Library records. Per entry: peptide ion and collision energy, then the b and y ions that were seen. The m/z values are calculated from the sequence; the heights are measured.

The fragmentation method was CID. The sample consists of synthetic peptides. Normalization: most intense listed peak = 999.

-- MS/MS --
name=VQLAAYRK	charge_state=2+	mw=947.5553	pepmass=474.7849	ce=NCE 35
#M/Z | Rel. Int. | assignment
228.1343 | 539 | b2
303.2139 | 20 | y2
341.2183 | 200 | b3
361.2214 | 110 | y6 2+
401.7321 | 30 | b7 2+
412.2554 | 50 | b4
425.2507 | 200 | y7 2+
466.2773 | 330 | y3
537.3143 | 210 | y4
608.3515 | 589 | y5
721.4355 | 999 | y6
802.4570 | 60 | b7
849.4941 | 20 | y7

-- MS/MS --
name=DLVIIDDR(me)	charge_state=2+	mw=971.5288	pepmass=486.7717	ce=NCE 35
#M/Z | Rel. Int. | assignment
229.1183 | 340 | b2
304.1616 | 20 | y2
328.1867 | 609 | b3
372.7162 | 130 | y6 2+
419.1885 | 200 | y3
441.2708 | 420 | b4
532.2725 | 619 | y4
554.3548 | 160 | b5
645.3566 | 999 | y5
669.3818 | 20 | b6
744.4250 | 310 | y6

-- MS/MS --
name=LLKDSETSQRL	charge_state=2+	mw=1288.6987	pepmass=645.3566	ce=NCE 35
#M/Z | Rel. Int. | assignment
227.1754 | 50 | b2
288.2030 | 50 | y2
302.6743 | 25 | y5 2+
355.2704 | 37 | b3
367.1956 | 12 | y6 2+
416.2616 | 25 | y3
468.2251 | 25 | y8 2+
470.2973 | 150 | b4
501.7588 | 25 | b9 2+
503.2936 | 75 | y4
532.2725 | 999 | y9 2+
557.3293 | 75 | b5
579.8093 | 487 | b10 2+
588.8146 | 375 | y10 2+
604.3413 | 175 | y5
686.3719 | 62 | b6
733.3839 | 75 | y6
820.4159 | 262 | y7
935.4429 | 362 | y8
1063.5378 | 100 | y9

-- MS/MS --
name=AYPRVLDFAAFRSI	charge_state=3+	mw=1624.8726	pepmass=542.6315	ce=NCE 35
#M/Z | Rel. Int. | assignment
219.1339 | 30 | y2
235.1077 | 70 | b2
297.1739 | 50 | y5 2+
332.1605 | 30 | b3
350.7107 | 30 | b6 2+
375.2350 | 40 | y3
406.2267 | 60 | y7 2+
408.2242 | 20 | b7 2+
463.7402 | 100 | y8 2+
481.7584 | 90 | b8 2+
488.2616 | 20 | b4
517.2769 | 260 | b9 2+
520.2822 | 90 | y9 2+
522.3035 | 270 | y4
552.7955 | 100 | b10 2+
587.3300 | 20 | b5
593.3406 | 310 | y5
626.3297 | 40 | b11 2+
664.3777 | 80 | y6
696.3933 | 999 | y12 2+
700.4141 | 20 | b6
704.3802 | 120 | b12 2+
747.8962 | 70 | b13 2+
811.4461 | 20 | y7
815.4410 | 30 | b7
926.4730 | 20 | y8
962.5094 | 30 | b8
1033.5465 | 20 | b9

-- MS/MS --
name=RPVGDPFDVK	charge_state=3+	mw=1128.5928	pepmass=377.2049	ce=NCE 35
#M/Z | Rel. Int. | assignment
147.1128 | 20 | y1
246.1812 | 110 | y2
254.1611 | 110 | b2
254.6419 | 20 | y4 2+
263.1426 | 340 | b5 2+
303.1683 | 999 | y5 2+
311.6690 | 70 | b6 2+
353.2296 | 170 | b3
360.6818 | 140 | y6 2+
361.2082 | 90 | y3
385.2032 | 20 | b7 2+
389.1925 | 10 | y7 2+
410.2510 | 50 | b4
438.7267 | 130 | y8 2+
442.7167 | 90 | b8 2+
487.2531 | 20 | y9 2+
492.2509 | 20 | b9 2+
508.2766 | 120 | y4
525.2780 | 410 | b5
605.3293 | 270 | y5
622.3307 | 10 | b6

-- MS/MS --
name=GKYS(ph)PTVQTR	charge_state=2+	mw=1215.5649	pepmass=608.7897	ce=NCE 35
#M/Z | Rel. Int. | assignment
175.1190 | 20 | y1
186.1237 | 90 | b2
276.1666 | 50 | y2
302.6743 | 30 | y5 2+
349.1870 | 140 | b3
357.6465 | 10 | b6 2+
404.2252 | 200 | y3
407.1808 | 10 | b7 2+
503.2936 | 190 | y4
516.1854 | 230 | b4
580.2790 | 130 | y9 2+
701.3940 | 999 | y6
813.3542 | 50 | b7
868.3924 | 100 | y7
941.4128 | 30 | b8
1031.4558 | 190 | y8
1042.4604 | 30 | b9

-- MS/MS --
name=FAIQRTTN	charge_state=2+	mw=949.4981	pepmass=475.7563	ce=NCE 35
#M/Z | Rel. Int. | assignment
219.1128 | 539 | b2
234.1084 | 70 | y2
310.1616 | 20 | y5 2+
332.1969 | 210 | b3
335.1561 | 60 | y3
359.2057 | 20 | b6 2+
366.7036 | 999 | y6 2+
402.2221 | 190 | y7 2+
409.7296 | 170 | b7 2+
460.2554 | 130 | b4
491.2572 | 350 | y4
616.3566 | 120 | b5
619.3158 | 779 | y5
717.4042 | 140 | b6
732.3999 | 719 | y6
803.4370 | 100 | y7
818.4519 | 340 | b7

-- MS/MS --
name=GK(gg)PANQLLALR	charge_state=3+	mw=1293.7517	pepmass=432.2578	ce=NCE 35
#M/Z | Rel. Int. | assignment
175.1190 | 20 | y1
236.6657 | 60 | y4 2+
288.2030 | 90 | y2
291.6534 | 30 | b5 2+
293.2078 | 50 | y5 2+
300.1666 | 390 | b2
355.6826 | 280 | b6 2+
357.2371 | 60 | y6 2+
359.2401 | 420 | y3
412.2247 | 559 | b7 2+
414.2585 | 60 | y7 2+
468.2565 | 170 | b4
472.3242 | 999 | y4
498.3035 | 360 | y9 2+
504.2853 | 60 | b9 2+
560.8273 | 30 | b10 2+
582.2994 | 70 | b5
585.4083 | 210 | y5
710.3580 | 90 | b6
713.4669 | 10 | y6
823.4421 | 30 | b7

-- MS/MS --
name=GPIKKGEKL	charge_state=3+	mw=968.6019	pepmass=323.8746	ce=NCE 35
#M/Z | Rel. Int. | assignment
155.0815 | 125 | b2
262.6814 | 62 | b5 2+
287.6816 | 62 | y5 2+
351.7291 | 187 | y6 2+
408.2711 | 999 | y7 2+
419.7609 | 468 | b8 2+
446.2609 | 94 | y4
456.7975 | 62 | y8 2+
574.3559 | 62 | y5

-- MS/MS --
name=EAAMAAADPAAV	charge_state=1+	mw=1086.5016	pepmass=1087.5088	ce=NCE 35
#M/Z | Rel. Int. | assignment
357.2133 | 50 | y4
472.2402 | 40 | y5
474.2017 | 40 | b5
543.2773 | 40 | y6
545.2388 | 60 | b6
614.3144 | 50 | y7
616.2759 | 120 | b7
685.3515 | 80 | y8
731.3029 | 749 | b8
816.3920 | 60 | y9
828.3557 | 40 | b9
887.4291 | 40 | y10
899.3928 | 270 | b10
970.4299 | 999 | b11